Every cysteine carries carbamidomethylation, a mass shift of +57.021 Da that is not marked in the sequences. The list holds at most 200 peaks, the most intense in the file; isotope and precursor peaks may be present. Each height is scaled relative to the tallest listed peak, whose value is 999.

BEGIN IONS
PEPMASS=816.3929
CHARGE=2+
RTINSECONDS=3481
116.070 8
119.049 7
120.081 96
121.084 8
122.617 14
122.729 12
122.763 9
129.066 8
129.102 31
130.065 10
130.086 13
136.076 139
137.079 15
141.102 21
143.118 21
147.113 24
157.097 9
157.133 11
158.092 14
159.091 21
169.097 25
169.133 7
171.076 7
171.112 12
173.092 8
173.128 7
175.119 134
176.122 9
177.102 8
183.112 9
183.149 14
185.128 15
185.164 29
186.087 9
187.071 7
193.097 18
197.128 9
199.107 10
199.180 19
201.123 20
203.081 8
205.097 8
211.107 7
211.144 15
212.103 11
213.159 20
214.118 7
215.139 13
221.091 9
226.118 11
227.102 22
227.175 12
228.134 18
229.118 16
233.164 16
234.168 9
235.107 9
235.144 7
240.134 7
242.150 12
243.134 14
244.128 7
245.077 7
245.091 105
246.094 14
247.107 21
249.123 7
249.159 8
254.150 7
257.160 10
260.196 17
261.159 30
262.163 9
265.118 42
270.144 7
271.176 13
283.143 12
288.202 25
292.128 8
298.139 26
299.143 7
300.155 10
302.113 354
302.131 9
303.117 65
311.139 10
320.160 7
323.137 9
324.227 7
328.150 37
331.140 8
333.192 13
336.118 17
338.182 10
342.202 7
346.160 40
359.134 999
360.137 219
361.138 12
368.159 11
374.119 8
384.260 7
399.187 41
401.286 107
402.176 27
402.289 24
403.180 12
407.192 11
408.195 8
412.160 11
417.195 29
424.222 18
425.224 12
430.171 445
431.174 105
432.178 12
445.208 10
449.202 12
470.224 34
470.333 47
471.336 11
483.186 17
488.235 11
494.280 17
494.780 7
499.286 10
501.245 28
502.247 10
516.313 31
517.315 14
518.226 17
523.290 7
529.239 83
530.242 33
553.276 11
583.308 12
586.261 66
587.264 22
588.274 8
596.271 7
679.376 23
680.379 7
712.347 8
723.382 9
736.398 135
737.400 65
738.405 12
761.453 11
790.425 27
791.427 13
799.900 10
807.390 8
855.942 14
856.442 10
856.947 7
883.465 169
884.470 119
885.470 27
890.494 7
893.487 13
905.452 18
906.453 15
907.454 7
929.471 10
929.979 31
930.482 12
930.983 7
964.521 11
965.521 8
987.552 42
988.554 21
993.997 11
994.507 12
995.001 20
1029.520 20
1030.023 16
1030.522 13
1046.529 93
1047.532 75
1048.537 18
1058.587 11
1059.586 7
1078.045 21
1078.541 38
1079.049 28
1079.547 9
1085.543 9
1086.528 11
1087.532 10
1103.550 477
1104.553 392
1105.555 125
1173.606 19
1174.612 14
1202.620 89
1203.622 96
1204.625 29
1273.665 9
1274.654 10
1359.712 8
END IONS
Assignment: FN(-nh3)GGAVGYFGYDLIR
Confidence: likely, 75%
Competing matches: something unlisted (long shot, 25%)
Observed mass: 1630.771 Da
Peaks accounted for: 175.119 = y1+ +R | 288.202 = y2+ +I | 401.286 = y3+ +L | 516.313 = y4+ +D | 679.376 = y5+ +Y | 736.398 = y6+ +G | 883.465 = y7+ +F | 1046.529 = y8+ +Y | 1103.550 = y9+ +G | 1202.620 = y10+ +V | 1273.665 = y11+ +A | 245.091 = b2+ +FN(-nh3) | 302.113 = b3+ +G | 359.134 = b4+ +G | 430.171 = b5+ +A | 529.239 = b6+ +V | 586.261 = b7+ +G | 158.092 = y1-NH3+ | 271.176 = y2-NH3+ | 384.260 = y3-NH3+ | 499.286 = y4-NH3+ | 1085.543 = y9-H2O+ | 1086.528 = y9-NH3+ | 412.160 = b5-H2O+ | 331.140 = a4+ | 402.176 = a5+ | 501.245 = a6+ | 807.390 = p-H2O++ | 129.066 = int GA | 129.102 = int VG-CO | 143.118 = int AV-CO | 157.097 = int VG | 171.112 = int AV | 177.102 = int FG-CO | 186.087 = int GGA | 193.097 = int GY-CO | 199.180 = int LI-CO | 201.123 = int DL-CO | 205.097 = int FG | 221.091 = int GY | 227.175 = int LI | 228.134 = int GAV | 229.118 = int DL | 283.143 = int YF-CO | 311.139 = int YF | 320.160 = int VGY | 336.118 = int GYD | 342.202 = int DLI | 368.159 = int GYF | 449.202 = int GYDL | 483.186 = int FGYD | 120.081 = F immonium | 136.076 = Y immonium | 121.084 = F immonium isotope | 137.079 = Y immonium isotope | 176.122 = y1+ isotope | 246.094 = b2+ isotope | 303.117 = b3+ isotope | 360.137 = b4+ isotope | 361.138 = b4+ 2nd isotope | 402.289 = y3+ isotope | 403.180 = a5+ isotope | 431.174 = b5+ isotope | 432.178 = b5+ 2nd isotope | 502.247 = a6+ isotope | 517.315 = y4+ isotope | 530.242 = b6+ isotope | 587.264 = b7+ isotope | 680.379 = y5+ isotope | 737.400 = y6+ isotope | 738.405 = y6+ 2nd isotope | 884.470 = y7+ isotope | 885.470 = y7+ 2nd isotope | 1047.532 = y8+ isotope | 1048.537 = y8+ 2nd isotope | 1087.532 = y9-NH3+ isotope | 1104.553 = y9+ isotope | 1105.555 = y9+ 2nd isotope | 1203.622 = y10+ isotope | 1204.625 = y10+ 2nd isotope

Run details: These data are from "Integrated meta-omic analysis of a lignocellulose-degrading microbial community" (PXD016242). The sample: organism: SEM1b microbial consortium (Ruminiclostridium thermocellum, Coprothermobacter proteolyticus, Methanothermobacter thermautotrophicus and others); material: cells from culture; medium: spruce cellulose medium; time: 18 h. Digestion enzyme: trypsin. Precursors were fragmented using HCD; instrument: Q Exactive.